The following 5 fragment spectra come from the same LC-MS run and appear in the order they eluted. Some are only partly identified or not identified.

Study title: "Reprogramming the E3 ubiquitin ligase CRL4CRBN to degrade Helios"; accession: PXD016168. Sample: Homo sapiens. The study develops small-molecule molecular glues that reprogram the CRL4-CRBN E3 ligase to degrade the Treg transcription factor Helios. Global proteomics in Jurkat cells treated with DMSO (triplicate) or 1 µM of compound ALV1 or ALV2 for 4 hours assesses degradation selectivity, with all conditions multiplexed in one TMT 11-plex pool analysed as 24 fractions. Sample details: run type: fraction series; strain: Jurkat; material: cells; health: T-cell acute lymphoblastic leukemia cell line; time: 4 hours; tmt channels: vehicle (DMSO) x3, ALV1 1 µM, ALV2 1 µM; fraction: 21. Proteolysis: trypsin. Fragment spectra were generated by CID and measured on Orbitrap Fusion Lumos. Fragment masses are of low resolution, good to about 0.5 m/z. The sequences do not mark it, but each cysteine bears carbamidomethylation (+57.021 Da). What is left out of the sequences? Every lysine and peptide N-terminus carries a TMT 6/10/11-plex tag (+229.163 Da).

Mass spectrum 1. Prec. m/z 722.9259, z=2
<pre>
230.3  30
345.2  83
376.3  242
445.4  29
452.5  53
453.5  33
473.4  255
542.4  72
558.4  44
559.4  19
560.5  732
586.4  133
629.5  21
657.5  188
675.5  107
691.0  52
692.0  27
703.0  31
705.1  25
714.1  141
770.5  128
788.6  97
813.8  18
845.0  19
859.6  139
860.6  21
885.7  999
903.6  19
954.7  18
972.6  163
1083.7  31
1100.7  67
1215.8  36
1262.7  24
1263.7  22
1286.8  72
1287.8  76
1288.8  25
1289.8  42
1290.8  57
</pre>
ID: DQLALDSPK
Match probability: 0.99
Calculated monoisotopic mass: 1443.8339 Da
Matched intensity: 84%
Cleavages seen: 6 of 8
Taxon: Homo sapiens
Observed mass: 1443.837 Da
Stretches of unproven order: Q2-L3, S7-P8
Ions assigned:
<pre>
230.3  30 <n/a>
345.2  83 <b1>
376.3  242 <y1>
445.4  29 <a2>
452.5  53 <n/a>
453.5  33 <n/a>
473.4  255 <y2 or b2>
542.4  72 <y3-H2O>
558.4  44 <a3>
559.4  19 <n/a>
560.5  732 <y3>
586.4  133 <b3>
629.5  21 <a4>
657.5  188 <b4>
675.5  107 <y4>
691.0  52 <n/a>
692.0  27 <n/a>
703.0  31 <n/a>
705.1  25 <n/a>
714.1  141 <p-H2O²⁺>
770.5  128 <b5>
788.6  97 <y5>
813.8  18 <n/a>
845.0  19 <n/a>
859.6  139 <y6>
860.6  21 <y6 M+1>
885.7  999 <b6>
903.6  19 <n/a>
954.7  18 <n/a>
972.6  163 <b7 or y7>
1083.7  31 <y8-NH3>
1100.7  67 <y8>
1215.8  36 <n/a>
1262.7  24 <n/a>
1263.7  22 <n/a>
1286.8  72 <n/a>
1287.8  76 <n/a>
1288.8  25 <n/a>
1289.8  42 <n/a>
1290.8  57 <n/a>
</pre>

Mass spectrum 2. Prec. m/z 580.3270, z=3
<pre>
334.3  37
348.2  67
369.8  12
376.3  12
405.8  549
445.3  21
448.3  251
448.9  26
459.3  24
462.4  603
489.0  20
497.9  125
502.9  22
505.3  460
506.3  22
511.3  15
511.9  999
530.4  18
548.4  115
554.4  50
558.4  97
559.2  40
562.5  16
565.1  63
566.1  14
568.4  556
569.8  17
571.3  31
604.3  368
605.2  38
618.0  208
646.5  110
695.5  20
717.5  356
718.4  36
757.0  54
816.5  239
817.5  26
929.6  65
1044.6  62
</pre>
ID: SQIHDIVLVGGST[Formyl]R
Match probability: 0.65
Other candidates: SQIHDIVLVGGS[Formyl]TR [0.25]
Positional isomers that this scan does not fully resolve.
Taxon: Homo sapiens
Observed mass: 1737.959 Da
Ions assigned (top candidate):
<pre>
334.3  37 <n/a>
348.2  67 <b4²⁺>
369.8  12 <n/a>
376.3  12 <n/a>
405.8  549 <b5²⁺>
445.3  21 <b2>
448.3  251 <y4>
448.9  26 <n/a>
459.3  24 <n/a>
462.4  603 <b6²⁺>
489.0  20 <n/a>
497.9  125 <n/a>
502.9  22 <b7-H2O²⁺>
505.3  460 <y5>
506.3  22 <y5 M+1>
511.3  15 <n/a>
511.9  999 <b7²⁺>
530.4  18 <a3>
548.4  115 <n/a>
554.4  50 <n/a>
558.4  97 <b3>
559.2  40 <b3 M+1>
562.5  16 <n/a>
565.1  63 <n/a>
566.1  14 <n/a>
568.4  556 <b8²⁺>
569.8  17 <n/a>
571.3  31 <n/a>
604.3  368 <y6>
605.2  38 <y6 M+1>
618.0  208 <b9²⁺>
646.5  110 <b10²⁺>
695.5  20 <b4>
717.5  356 <y7>
718.4  36 <n/a>
757.0  54 <n/a>
816.5  239 <y8>
817.5  26 <y8 M+1>
929.6  65 <y9>
1044.6  62 <y10>
</pre>

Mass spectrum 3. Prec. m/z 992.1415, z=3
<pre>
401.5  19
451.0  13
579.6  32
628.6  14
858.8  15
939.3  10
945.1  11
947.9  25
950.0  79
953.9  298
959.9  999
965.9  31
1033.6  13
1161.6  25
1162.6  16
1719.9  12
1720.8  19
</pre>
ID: EESSELEQPFAQDTS[Phospho]SVGPDRK
Match probability: 0.40
Other candidates: EESSELEQPFAQDTSS[Phospho]VGPDRK [0.30]; EESSELEQPFAQDT[Phospho]SSVGPDRK [0.15]
Positional isomers that this scan does not fully resolve.
Observed mass: 2973.403 Da
Ions assigned (top candidate):
<pre>
401.5  19 <n/a>
451.0  13 <n/a>
579.6  32 <y9-H3PO4²⁺>
628.6  14 <n/a>
858.8  15 <n/a>
939.3  10 <n/a>
945.1  11 <n/a>
947.9  25 <n/a>
950.0  79 <n/a>
953.9  298 <n/a>
959.9  999 <p-H3PO4³⁺>
965.9  31 <n/a>
1033.6  13 <b7>
1161.6  25 <b8>
1162.6  16 <b8 M+1>
1719.9  12 <b13>
1720.8  19 <n/a>
</pre>

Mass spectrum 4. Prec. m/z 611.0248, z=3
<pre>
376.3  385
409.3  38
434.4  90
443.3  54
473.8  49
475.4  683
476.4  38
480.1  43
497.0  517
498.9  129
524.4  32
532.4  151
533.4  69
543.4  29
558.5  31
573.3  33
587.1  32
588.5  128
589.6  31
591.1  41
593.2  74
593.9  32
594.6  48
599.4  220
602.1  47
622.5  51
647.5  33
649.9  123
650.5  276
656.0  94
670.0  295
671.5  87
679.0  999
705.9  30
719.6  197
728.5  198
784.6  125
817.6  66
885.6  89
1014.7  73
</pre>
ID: LEAQLTENN[Deamidated]IVK
Match probability: 0.55
Other candidates: LEAQLTEN[Deamidated]NIVK [0.45]
Positional isomers that this scan does not fully resolve.
Taxon: Homo sapiens
Observed mass: 1830.053 Da
Ions assigned (top candidate):
<pre>
376.3  385 <y1>
409.3  38 <y5²⁺>
434.4  90 <b6-H2O²⁺>
443.3  54 <b6²⁺>
473.8  49 <y6²⁺>
475.4  683 <y2>
476.4  38 <y2 M+1>
480.1  43 <n/a>
497.0  517 <n/a>
498.9  129 <b7-H2O²⁺>
524.4  32 <y7²⁺>
532.4  151 <n/a>
533.4  69 <n/a>
543.4  29 <b3>
558.5  31 <n/a>
573.3  33 <n/a>
587.1  32 <n/a>
588.5  128 <y3>
589.6  31 <y3 M+1>
591.1  41 <n/a>
593.2  74 <n/a>
593.9  32 <n/a>
594.6  48 <n/a>
599.4  220 <n/a>
602.1  47 <n/a>
622.5  51 <b9²⁺>
647.5  33 <n/a>
649.9  123 <n/a>
650.5  276 <n/a>
656.0  94 <n/a>
670.0  295 <b10-H2O²⁺>
671.5  87 <b4>
679.0  999 <b10²⁺>
705.9  30 <n/a>
719.6  197 <b11-H2O²⁺>
728.5  198 <b11²⁺>
784.6  125 <b5>
817.6  66 <y5>
885.6  89 <b6>
1014.7  73 <b7>
</pre>

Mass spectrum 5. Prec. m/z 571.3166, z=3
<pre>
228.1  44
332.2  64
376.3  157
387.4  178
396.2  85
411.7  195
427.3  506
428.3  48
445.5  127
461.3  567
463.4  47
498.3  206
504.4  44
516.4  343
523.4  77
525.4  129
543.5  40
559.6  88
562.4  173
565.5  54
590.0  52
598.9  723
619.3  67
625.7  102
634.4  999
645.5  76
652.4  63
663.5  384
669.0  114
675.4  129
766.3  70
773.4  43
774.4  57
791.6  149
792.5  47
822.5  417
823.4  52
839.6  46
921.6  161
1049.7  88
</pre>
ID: STGEAFVQFAS[Dehydrated]K
Match probability: 0.90
Calculated monoisotopic mass: 1710.9347 Da
Matched intensity: 85%
Cleavages seen: 8 of 11
Taxon: Homo sapiens
Observed mass: 1710.928 Da
Stretches of unproven order: S1-G3, E4-A5
Ions assigned:
<pre>
228.1  44 <n/a>
332.2  64 <y4²⁺>
376.3  157 <y1>
387.4  178 <n/a>
396.2  85 <y5²⁺>
411.7  195 <b6²⁺>
427.3  506 <y2-H2O>
428.3  48 <n/a>
445.5  127 <y2>
461.3  567 <b7²⁺>
463.4  47 <n/a>
498.3  206 <y3-H2O>
504.4  44 <n/a>
516.4  343 <y3>
523.4  77 <n/a>
525.4  129 <b8²⁺>
543.5  40 <n/a>
559.6  88 <n/a>
562.4  173 <n/a>
565.5  54 <p-H2O³⁺>
590.0  52 <b9-H2O²⁺>
598.9  723 <b9²⁺>
619.3  67 <y9²⁺>
625.7  102 <n/a>
634.4  999 <b10²⁺>
645.5  76 <y4-H2O>
652.4  63 <n/a>
663.5  384 <y4>
669.0  114 <b11²⁺>
675.4  129 <b5>
766.3  70 <n/a>
773.4  43 <y5-H2O>
774.4  57 <y5-NH3>
791.6  149 <y5>
792.5  47 <y5 M+1>
822.5  417 <b6>
823.4  52 <b6 M+1>
839.6  46 <n/a>
921.6  161 <b7>
1049.7  88 <b8>
</pre>